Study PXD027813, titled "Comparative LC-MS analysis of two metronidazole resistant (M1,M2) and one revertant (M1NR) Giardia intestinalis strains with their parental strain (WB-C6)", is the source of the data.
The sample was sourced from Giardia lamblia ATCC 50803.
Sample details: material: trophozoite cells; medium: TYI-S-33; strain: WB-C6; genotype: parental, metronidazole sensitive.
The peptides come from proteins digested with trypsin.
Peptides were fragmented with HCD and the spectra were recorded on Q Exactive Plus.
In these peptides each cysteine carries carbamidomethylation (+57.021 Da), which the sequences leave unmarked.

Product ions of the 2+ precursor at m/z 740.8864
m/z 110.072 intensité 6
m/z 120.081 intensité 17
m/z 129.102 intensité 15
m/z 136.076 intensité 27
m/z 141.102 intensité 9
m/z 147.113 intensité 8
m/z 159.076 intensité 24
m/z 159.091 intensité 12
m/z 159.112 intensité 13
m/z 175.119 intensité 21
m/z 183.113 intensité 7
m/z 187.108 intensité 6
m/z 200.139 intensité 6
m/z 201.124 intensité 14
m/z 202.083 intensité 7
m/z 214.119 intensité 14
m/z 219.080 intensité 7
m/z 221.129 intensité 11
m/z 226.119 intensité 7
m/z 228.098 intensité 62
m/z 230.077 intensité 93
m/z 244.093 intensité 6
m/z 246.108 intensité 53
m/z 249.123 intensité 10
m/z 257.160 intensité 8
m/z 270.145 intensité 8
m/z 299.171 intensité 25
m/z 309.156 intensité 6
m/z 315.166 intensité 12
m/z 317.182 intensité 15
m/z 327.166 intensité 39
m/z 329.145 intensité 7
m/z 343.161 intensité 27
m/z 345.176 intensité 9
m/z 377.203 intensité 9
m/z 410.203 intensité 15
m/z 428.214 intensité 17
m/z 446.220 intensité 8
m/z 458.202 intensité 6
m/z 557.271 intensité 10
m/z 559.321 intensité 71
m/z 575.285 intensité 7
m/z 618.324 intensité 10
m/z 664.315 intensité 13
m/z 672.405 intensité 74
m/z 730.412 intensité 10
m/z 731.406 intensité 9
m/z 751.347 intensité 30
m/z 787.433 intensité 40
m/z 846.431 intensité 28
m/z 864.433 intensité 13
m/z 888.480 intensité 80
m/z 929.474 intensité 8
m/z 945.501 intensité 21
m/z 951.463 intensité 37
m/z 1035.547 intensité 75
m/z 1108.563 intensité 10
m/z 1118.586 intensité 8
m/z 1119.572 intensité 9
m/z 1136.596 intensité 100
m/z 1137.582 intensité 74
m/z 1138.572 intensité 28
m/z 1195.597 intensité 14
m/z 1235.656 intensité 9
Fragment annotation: y1 (175.119) | y5 (559.321) | y6 (672.405) | y7 (787.433) | y8 (888.480) | y9 (1035.547) | y10 (1136.596) | y11 (1235.656) | b2 (159.076) | b3 (246.108) | b4 (345.176) | b5 (446.220) | y2-NH3 (257.160) | y10-H2O (1118.586) | y10-NH3 (1119.572) | b3-H2O (228.098) | b4-H2O (327.166) | b5-H2O (428.214) | b6-H2O (575.285) | a4 (317.182) | int(SV-CO) (159.112) | int(VT-H2O) (183.113) | int(SV) (187.108) | int(VT) (201.124) | int(TF-CO) (221.129) | int(TF) (249.123) | imm(F) (120.081)
Best hit: TGSVTFTDLPTSVR
Confidence: 0.99
Molecular formula: C64H105N17O23
Monoisotopic mass: 1479.7569 Da
Share of listed intensity explained: 55%
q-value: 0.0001
Protein: Uncharacterized protein (GL50803_0016507, A8BA49)
Location: 140-153
Organism: Giardia intestinalis
Observed mass: 1479.758 Da